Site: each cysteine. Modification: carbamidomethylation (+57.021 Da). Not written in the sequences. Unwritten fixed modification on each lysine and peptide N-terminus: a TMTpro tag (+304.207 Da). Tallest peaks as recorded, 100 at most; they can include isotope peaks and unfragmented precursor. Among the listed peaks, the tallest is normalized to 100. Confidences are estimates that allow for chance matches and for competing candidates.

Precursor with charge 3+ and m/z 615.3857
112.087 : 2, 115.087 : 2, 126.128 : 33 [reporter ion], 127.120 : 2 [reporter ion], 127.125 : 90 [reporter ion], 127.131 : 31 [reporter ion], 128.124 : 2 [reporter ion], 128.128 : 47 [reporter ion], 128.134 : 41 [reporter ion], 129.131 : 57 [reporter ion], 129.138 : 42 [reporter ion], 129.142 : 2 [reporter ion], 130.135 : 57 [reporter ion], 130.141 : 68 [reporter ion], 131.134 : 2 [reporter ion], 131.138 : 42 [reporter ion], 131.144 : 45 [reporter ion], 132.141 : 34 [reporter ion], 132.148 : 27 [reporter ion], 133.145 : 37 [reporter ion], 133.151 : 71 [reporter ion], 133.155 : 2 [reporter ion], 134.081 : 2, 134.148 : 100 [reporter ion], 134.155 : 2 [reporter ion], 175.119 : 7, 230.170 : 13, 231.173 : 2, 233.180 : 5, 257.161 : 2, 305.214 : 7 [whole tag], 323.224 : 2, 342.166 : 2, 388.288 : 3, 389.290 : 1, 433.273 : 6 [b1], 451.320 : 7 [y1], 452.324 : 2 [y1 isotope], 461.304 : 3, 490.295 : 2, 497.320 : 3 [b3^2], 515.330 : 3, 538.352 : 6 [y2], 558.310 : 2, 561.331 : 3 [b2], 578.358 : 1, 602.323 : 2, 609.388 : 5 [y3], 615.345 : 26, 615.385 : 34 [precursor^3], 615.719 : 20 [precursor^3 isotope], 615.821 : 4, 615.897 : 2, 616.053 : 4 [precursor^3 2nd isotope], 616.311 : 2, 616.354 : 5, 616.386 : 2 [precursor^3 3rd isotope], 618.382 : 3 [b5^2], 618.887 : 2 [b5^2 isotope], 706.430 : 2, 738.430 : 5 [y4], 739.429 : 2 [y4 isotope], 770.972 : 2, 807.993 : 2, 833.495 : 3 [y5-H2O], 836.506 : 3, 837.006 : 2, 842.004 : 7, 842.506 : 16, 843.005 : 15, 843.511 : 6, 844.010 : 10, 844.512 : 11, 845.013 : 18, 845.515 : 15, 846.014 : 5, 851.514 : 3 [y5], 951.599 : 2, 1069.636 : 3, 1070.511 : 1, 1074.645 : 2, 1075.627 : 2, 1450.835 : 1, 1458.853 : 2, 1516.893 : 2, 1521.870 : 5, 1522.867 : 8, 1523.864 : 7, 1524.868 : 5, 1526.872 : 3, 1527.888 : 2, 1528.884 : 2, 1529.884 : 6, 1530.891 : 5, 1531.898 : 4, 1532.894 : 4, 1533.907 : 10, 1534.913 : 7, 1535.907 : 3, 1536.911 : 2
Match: QQKLEASK - high, 99%
Mods: only the fixed ones; Formula: C63[13C]21H145N15[15N]6O23; Theoretical neutral mass: 1843.1349 Da; Precursor error: +0.2 ppm; Matched intensity: 76%; Cleavages seen: 7 of 7; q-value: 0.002; Source protein: Kallistatin (SERPINA4, P29622); Taxon: Homo sapiens

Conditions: Organism: Homo sapiens. Protease used: trypsin. Measured on Orbitrap Exploris 480 (HCD).